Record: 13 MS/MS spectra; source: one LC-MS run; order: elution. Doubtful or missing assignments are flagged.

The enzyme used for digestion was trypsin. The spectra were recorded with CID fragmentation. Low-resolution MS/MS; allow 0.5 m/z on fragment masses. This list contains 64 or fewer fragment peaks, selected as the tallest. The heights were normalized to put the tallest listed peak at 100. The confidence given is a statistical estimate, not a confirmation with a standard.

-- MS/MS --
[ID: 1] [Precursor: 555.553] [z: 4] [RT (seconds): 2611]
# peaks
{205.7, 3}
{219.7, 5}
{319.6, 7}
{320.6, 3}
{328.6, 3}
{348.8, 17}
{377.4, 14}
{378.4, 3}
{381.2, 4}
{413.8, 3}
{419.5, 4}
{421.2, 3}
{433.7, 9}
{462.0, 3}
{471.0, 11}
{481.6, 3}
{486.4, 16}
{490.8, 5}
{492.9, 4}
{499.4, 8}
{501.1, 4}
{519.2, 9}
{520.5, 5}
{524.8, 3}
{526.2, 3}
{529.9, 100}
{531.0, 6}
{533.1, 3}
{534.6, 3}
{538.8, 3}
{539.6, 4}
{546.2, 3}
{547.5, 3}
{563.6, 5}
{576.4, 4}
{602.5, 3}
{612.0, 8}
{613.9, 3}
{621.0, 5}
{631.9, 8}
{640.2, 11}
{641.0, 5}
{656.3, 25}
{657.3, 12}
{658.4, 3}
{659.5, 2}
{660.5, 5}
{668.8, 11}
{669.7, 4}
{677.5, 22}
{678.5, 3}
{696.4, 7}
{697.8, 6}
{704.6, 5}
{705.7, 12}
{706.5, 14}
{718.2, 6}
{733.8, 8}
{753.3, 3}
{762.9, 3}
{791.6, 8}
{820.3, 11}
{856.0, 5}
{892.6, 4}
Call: unassigned

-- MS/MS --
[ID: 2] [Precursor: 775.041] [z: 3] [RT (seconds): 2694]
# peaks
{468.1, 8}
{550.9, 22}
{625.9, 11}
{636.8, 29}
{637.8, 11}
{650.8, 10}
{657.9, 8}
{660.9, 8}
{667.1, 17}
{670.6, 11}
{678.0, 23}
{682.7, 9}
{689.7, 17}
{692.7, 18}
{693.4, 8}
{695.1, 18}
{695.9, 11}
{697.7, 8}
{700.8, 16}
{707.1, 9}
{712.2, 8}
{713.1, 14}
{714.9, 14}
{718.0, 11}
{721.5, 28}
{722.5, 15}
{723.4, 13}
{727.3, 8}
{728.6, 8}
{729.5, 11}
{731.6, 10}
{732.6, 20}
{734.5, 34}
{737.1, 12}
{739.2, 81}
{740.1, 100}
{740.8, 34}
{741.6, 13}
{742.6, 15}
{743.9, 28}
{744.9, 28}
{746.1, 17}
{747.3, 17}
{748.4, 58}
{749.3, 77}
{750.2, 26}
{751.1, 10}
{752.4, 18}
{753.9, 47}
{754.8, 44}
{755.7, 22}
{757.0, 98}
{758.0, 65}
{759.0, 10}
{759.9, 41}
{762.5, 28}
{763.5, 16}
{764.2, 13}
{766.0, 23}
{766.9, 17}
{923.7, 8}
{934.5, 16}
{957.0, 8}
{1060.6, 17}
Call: unassigned

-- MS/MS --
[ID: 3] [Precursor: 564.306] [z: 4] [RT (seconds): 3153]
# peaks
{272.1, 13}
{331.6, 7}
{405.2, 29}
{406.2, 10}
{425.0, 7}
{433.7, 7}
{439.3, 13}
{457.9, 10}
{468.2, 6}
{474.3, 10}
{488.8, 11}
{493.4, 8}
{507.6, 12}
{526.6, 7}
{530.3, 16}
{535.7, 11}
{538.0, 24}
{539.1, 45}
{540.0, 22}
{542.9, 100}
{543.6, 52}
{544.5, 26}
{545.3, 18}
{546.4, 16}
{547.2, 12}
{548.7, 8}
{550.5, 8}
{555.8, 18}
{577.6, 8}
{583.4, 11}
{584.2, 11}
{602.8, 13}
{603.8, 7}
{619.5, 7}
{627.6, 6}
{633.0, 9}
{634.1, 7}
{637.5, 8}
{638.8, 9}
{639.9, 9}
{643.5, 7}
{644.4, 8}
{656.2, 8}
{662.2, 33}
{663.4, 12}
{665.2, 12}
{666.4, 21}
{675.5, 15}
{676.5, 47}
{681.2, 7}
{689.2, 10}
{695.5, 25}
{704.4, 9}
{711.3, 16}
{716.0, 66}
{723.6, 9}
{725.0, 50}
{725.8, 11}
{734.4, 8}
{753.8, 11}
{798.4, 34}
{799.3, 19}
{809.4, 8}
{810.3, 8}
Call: no reliable match

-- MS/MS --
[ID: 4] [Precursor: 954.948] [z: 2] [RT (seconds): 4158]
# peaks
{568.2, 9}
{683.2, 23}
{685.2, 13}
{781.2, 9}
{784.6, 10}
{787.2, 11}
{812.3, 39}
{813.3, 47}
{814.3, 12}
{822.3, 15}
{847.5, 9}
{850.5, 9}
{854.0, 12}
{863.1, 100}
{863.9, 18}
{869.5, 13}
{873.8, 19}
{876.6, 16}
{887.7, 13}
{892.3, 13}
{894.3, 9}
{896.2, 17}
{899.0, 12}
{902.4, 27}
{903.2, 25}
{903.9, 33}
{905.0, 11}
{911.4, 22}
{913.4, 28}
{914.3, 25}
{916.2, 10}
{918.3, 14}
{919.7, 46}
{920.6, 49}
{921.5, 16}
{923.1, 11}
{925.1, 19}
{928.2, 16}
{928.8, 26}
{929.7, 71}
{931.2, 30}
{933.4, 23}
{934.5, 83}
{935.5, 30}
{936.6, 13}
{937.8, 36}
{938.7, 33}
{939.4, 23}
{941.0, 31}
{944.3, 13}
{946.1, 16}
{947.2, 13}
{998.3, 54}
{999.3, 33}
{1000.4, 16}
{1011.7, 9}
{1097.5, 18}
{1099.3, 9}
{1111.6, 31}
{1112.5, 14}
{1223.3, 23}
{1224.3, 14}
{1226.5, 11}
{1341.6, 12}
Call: AIVGN(deam)NDLLWEDYEEK
Probability: 60%
Next best: AIVGNN(deam)DLLWEDYEEK (prob. 35%)
Peaks accounted for for the first candidate:
  568.2 y4
  683.2 y5
  812.3 y6
  998.3 y7
  1111.6 y8
  813.3 y13 2+
  863.1 y14 2+
  919.7 y15 2+
  685.2 b7
  911.4 b9
  1097.5 b10
  1226.5 b11
  1341.6 b12
  781.2 b8-NH3
  894.3 b9-NH3
  946.1 prec-H2O 2+
  999.3 y7 M+1
  1112.5 y8 M+1

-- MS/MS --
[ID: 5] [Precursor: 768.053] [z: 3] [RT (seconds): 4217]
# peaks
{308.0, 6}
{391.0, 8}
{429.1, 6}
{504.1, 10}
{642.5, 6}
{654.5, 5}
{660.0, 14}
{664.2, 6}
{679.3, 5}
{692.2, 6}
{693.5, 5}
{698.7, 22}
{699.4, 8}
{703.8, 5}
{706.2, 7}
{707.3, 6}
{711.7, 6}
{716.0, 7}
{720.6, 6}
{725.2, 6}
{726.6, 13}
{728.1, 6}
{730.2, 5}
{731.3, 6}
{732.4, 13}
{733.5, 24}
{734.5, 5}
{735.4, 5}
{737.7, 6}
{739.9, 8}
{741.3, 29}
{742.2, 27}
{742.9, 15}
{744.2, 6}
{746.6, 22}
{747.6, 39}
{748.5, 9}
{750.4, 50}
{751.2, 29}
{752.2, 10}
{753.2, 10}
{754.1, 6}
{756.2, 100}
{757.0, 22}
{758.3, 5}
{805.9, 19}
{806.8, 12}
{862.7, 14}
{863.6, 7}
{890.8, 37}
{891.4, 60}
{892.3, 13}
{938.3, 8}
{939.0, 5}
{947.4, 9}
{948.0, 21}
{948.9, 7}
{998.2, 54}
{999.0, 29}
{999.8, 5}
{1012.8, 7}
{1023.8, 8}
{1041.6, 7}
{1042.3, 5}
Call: (cam)-YSTIGLAQQWDQLHQLGMR
Probability: 80%
Next best: other (prob. 20%)
Peaks accounted for:
  741.3 y6
  642.5 y10 2+
  805.9 y13 2+
  862.7 y14 2+
  890.8 y15 2+
  947.4 y16 2+
  998.2 y17 2+
  1041.6 y18 2+
  308.0 b2
  504.1 b4-H2O

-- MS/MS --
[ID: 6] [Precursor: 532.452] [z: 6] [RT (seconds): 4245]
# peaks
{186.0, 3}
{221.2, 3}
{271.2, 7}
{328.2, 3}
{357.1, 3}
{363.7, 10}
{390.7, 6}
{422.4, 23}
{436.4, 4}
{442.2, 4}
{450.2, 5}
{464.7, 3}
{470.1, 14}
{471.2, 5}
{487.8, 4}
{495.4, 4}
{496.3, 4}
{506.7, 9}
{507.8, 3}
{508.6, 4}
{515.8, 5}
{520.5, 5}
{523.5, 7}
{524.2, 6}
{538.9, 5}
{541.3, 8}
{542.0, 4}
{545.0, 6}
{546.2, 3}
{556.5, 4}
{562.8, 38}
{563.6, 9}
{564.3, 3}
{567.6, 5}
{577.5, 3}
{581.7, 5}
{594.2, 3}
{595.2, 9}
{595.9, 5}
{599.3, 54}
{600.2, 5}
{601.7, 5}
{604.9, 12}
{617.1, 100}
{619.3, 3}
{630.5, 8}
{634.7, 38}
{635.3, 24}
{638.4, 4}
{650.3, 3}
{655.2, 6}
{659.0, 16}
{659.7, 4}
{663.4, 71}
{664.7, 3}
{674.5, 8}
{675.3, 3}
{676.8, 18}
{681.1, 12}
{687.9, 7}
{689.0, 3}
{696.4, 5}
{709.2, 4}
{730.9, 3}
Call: unknown

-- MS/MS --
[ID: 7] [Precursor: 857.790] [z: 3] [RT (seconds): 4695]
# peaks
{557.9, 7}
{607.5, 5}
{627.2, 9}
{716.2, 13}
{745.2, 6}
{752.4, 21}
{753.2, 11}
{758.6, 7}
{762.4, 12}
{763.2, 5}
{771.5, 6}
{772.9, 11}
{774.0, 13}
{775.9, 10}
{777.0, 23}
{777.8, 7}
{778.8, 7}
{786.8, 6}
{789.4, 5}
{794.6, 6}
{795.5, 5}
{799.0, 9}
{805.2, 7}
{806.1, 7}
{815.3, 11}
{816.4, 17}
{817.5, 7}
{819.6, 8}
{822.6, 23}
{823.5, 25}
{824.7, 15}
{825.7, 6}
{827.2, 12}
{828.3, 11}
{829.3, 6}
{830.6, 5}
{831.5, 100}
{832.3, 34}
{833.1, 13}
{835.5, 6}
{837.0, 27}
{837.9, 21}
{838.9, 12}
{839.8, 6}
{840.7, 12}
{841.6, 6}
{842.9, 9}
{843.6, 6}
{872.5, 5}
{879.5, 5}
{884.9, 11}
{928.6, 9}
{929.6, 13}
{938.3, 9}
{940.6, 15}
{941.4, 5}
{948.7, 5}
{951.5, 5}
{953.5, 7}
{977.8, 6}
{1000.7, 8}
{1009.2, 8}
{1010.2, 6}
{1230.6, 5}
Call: (cam)-VFNHC(cam)LTGSGVIDWLVSNKLVR
Probability: 20%
Next best: VFNH(cam)C(cam)LTGSGVIDWLVSNKLVR (prob. 15%); other (prob. 65%)
Peaks accounted for for the first candidate:
  716.2 y6
  815.3 y7
  872.5 y16 2+
  1009.2 y18 2+
  928.6 y8 or b16 2+

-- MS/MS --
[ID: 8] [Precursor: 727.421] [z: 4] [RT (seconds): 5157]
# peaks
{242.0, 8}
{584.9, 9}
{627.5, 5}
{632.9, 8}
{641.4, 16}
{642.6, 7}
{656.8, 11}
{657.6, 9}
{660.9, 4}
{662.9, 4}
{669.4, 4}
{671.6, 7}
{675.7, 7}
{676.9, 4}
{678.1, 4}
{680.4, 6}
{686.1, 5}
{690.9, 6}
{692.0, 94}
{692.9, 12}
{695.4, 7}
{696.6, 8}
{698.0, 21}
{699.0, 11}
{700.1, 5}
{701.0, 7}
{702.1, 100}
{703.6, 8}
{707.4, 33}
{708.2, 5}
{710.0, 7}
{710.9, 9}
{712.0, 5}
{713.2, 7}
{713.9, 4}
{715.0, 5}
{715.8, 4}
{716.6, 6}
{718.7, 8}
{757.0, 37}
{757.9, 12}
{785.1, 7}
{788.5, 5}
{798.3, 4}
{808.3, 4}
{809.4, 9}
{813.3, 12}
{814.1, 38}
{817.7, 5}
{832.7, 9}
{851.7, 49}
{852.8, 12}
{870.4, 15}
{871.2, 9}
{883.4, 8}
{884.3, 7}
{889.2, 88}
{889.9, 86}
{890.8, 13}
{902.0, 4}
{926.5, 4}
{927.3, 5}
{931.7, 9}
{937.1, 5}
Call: LQILSLRDNDLISLPKE(cam)IGELTQLK
Probability: 30%
Next best: LQILSLRDNDLISLPK(cam)EIGELTQLK (prob. 30%); LQILSLRDNDLISLPKEIGE(cam)LTQLK (prob. 10%); other (prob. 30%)
Peaks accounted for for the first candidate:
  788.5 y7
  757.0 y13 2+
  813.3 y14 2+
  870.4 y15 2+
  851.7 y22 3+
  889.2 y23 3+
  242.0 b2
  584.9 b10 2+
  641.4 b11 2+
  698.0 b12 2+
  707.4 b18 3+
  656.8 y17 3+ or y11 2+

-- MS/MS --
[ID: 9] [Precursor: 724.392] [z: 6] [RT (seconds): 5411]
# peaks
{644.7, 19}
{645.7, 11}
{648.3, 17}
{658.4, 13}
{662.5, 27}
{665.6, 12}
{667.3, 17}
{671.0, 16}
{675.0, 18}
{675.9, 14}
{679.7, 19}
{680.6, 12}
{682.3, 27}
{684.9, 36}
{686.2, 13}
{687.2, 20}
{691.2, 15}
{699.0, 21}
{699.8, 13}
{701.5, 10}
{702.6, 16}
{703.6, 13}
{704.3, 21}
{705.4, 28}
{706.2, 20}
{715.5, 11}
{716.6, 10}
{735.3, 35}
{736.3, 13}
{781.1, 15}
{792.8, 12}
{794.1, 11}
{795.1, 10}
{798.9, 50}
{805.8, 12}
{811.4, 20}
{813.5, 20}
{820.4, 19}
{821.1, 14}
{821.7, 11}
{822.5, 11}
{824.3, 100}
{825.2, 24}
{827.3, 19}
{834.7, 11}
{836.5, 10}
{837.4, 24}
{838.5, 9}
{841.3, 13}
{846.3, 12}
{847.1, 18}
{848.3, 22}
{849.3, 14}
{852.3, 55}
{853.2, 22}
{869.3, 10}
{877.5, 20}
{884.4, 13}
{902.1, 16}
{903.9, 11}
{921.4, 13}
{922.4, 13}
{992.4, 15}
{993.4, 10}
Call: (cam)-LLSHC(cam)LLVTLASHHPADFTPAVHASLDKFLASVSTVLTSK
Probability: 10%
Next best: LLSHC(cam)LLVTLASH(cam)HPADFTPAVHASLDKFLASVSTVLTSK (prob. 5%); LLSHC(cam)LLVTLASH(cam)HPADFTPAVHASLDKFIASVSTVLTSK (prob. 5%); LLSHC(cam)LLVTLASHH(cam)PADFTPAVHASLDKFLASVSTVLTSK (prob. 5%); other (prob. 75%)
Peaks accounted for for the first candidate:
  648.3 y6
  735.3 y7
  921.4 y9
  736.3 y7 M+1

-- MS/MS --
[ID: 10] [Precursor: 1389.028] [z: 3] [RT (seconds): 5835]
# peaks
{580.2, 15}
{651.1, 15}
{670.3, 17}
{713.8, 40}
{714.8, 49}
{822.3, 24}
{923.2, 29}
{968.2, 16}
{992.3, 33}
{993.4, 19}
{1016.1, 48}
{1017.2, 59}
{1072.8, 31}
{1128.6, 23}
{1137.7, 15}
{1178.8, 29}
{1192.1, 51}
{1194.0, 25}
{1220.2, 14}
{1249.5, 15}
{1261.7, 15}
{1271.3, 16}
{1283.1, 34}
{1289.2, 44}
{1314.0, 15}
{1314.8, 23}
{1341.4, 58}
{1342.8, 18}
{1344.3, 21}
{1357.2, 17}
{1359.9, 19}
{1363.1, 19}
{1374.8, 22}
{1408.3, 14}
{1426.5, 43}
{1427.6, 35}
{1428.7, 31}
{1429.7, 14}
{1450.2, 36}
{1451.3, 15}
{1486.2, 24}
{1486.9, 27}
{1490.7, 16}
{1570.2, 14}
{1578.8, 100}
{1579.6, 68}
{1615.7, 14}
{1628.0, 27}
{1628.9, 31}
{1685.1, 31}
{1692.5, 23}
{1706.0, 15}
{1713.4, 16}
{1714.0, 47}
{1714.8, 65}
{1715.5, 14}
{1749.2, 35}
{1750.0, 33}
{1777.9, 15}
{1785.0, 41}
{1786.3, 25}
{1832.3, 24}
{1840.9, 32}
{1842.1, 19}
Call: QNLLQAAGNVGQ(deam)ASGELLQQIGESDTDPHFQDVLMQLAK
Probability: 30%
Next best: QNLLQAAGNVGQASGELLQQIGESDTDPHFQDVLMQLAK picked at isotope +1 (prob. 20%); QNLLQAAGN(deam)VGQASGELLQQIGESDTDPHFQDVLMQLAK (prob. 10%); QNLLQAAGNVGQASGELLQQ(deam)IGESDTDPHFQDVLMQLAK (prob. 10%); other (prob. 30%)
Peaks accounted for for the first candidate:
  1426.5 y12
  713.8 y12 2+
  923.2 y16 2+
  1016.1 y18 2+
  1072.8 y19 2+
  1314.0 y23 2+
  1450.2 y26 2+
  1486.2 y27 2+
  1578.8 y29 2+
  1685.1 y31 2+
  1714.0 y32 2+
  1749.2 y33 2+
  1785.0 y34 2+
  1249.5 b13-NH3
  1615.7 b31-H2O 2+
  1427.6 y12 M+1

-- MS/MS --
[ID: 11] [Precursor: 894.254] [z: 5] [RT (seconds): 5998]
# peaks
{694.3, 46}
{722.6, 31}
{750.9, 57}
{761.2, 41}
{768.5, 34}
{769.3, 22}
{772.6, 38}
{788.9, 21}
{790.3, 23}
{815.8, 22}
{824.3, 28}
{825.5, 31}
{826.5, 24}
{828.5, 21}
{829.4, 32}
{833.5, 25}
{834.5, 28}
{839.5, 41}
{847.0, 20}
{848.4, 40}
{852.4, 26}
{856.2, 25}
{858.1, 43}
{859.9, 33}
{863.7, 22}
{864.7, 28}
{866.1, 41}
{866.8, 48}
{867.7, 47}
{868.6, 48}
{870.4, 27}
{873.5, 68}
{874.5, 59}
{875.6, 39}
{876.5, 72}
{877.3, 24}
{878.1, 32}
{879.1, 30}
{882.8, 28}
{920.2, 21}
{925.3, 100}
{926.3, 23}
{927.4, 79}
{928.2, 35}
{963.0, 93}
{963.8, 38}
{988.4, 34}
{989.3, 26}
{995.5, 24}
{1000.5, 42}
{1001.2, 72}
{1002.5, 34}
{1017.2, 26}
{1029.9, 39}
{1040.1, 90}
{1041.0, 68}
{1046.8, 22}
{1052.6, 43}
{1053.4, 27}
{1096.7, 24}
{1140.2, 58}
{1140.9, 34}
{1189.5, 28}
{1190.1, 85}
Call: HQLLEAEMLAREDPLKDLNDLAQELISSGTFNIDQIEEK picked at isotope +1
Probability: 65%
Next best: other (prob. 35%)
Peaks accounted for:
  988.4 y8
  995.5 b17 2+
  989.3 y8 M+1

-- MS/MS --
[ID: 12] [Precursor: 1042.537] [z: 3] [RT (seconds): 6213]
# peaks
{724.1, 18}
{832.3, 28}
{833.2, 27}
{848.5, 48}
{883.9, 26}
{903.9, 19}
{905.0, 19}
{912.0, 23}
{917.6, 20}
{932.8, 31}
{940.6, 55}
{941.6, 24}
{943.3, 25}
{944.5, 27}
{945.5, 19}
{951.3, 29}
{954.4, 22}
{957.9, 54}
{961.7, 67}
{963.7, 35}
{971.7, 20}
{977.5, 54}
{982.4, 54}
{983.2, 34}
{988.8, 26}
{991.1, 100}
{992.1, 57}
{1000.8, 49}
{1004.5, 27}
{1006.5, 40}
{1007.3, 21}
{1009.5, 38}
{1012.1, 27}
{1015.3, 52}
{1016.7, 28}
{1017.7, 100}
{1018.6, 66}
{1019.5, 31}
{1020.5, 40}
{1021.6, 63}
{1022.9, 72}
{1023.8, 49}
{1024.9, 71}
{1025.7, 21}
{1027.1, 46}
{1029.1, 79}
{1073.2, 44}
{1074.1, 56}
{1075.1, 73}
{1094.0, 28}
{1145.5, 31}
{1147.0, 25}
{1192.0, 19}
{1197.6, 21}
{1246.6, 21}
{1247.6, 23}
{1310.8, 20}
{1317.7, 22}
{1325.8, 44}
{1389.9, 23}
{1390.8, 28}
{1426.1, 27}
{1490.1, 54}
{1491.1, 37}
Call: IQLLEEELDRAQEQLATALQN(deam)LEEAEK
Probability: 70%
Next best: IQLLEEELDRAQEQLATALQ(deam)NLEEAEK (prob. 20%)
Peaks accounted for for the first candidate:
  1145.5 y10
  1246.6 y11
  1317.7 y12
  1310.8 b11
  848.5 b14 2+
  905.0 b15 2+
  940.6 b16 2+
  991.1 b17 2+
  1147.0 b20 2+
  1325.8 b23 2+
  1426.1 b25 2+
  1490.1 b26 2+

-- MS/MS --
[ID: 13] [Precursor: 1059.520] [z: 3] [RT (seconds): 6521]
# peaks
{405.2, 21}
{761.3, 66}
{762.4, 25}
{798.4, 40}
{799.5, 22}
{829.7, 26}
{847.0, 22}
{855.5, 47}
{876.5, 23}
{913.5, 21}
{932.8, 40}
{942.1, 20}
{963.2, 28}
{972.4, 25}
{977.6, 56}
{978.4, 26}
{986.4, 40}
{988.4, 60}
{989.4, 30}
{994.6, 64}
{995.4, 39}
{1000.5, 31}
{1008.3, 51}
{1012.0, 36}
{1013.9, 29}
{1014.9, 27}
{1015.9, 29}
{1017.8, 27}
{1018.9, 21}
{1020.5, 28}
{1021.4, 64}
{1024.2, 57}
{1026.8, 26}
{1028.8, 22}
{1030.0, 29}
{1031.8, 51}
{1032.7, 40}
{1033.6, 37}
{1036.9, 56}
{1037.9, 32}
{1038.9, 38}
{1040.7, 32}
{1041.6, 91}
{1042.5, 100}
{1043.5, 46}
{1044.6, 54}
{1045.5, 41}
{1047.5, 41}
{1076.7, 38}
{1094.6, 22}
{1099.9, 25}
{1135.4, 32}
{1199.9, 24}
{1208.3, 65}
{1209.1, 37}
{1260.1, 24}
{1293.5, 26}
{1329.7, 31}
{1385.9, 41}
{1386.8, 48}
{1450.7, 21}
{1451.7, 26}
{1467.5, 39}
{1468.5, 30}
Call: EDPLKDLN(deam)DLAQELISSGTFNIDQIEEK picked at isotope +1
Probability: 55%
Next best: EDPLKDLNDLAQ(deam)ELISSGTFNIDQIEEK picked at isotope +1 (prob. 25%); EDPLKDLN(deam)DLAQ(deam)ELISSGTFNIDQIEEK (prob. 5%); other (prob. 15%)
Peaks accounted for for the first candidate:
  405.2 y3
  761.3 y6
  988.4 y8
  1135.4 y9
  1293.5 y11
  1467.5 y13
  1041.6 b9
  798.4 b14 2+
  942.1 b17 2+
  1021.4 b19 2+
  1094.6 b20 2+
  1208.3 b22 2+
  1329.7 b24 2+
  1450.7 b26 2+
  1012.0 y18 2+ or b19-H2O 2+
  762.4 y6 M+1
  989.4 y8 M+1
  1468.5 y13 M+1